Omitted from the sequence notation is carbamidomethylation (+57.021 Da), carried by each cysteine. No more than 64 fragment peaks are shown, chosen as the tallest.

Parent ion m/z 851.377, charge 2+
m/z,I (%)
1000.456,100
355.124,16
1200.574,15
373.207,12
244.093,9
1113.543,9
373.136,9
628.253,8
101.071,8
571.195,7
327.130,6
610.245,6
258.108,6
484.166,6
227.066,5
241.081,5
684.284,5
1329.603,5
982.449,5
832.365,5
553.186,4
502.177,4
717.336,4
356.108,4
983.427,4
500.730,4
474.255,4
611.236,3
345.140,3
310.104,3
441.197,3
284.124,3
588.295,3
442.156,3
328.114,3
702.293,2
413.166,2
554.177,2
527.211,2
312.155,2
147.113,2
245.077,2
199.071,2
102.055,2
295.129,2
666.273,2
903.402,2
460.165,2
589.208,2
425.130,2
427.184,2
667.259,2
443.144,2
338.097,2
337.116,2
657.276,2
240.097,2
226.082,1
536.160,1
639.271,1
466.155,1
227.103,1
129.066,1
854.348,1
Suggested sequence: EDQESLPADENTPEK (prob. 99%)
Elemental formula: C69H108N18O32
Calculated mass: 1700.7377 Da
Matched intensity: 81%
Bond coverage: 12 of 14
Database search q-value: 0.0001
From protein: Recoverin (rcvrn2, Q6PC38)
Marked peaks:
immonium Q: 101.071
a1: 102.055
y1: 147.113
b2-H2O: 227.066
internal PE: 227.103
internal QE-H2O: 240.097
internal DQ: 244.093
b2: 245.077
internal QE: 258.108
internal PAD: 284.124
a3: 345.140
b3-H2O: 355.124
b3-NH3: 356.108
b3: 373.136
y3: 373.207
internal PADE: 413.166
internal DQES: 460.165
y4: 474.255
b4-H2O: 484.166
y9 2+: 500.730
b4: 502.177
internal PADEN: 527.211
b5-H2O: 571.195
y5: 588.295
b5: 589.208
internal PADENT: 628.253
b6-H2O: 684.284
b6: 702.293
y6: 717.336
y7: 832.365
y8: 903.402
y9-H2O: 982.449
y9-NH3: 983.427
y9: 1000.456
y10: 1113.543
y11: 1200.574
y12: 1329.603

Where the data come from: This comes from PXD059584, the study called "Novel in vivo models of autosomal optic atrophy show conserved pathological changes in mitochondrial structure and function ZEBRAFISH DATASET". The sample originates from Danio rerio. Sample details: material: larval heads. Protease: trypsin. The mass spectrometer used for acquisition was Q Exactive. Multiply charged fragments may be listed at their singly charged m/z, since the data were charge-deconvoluted.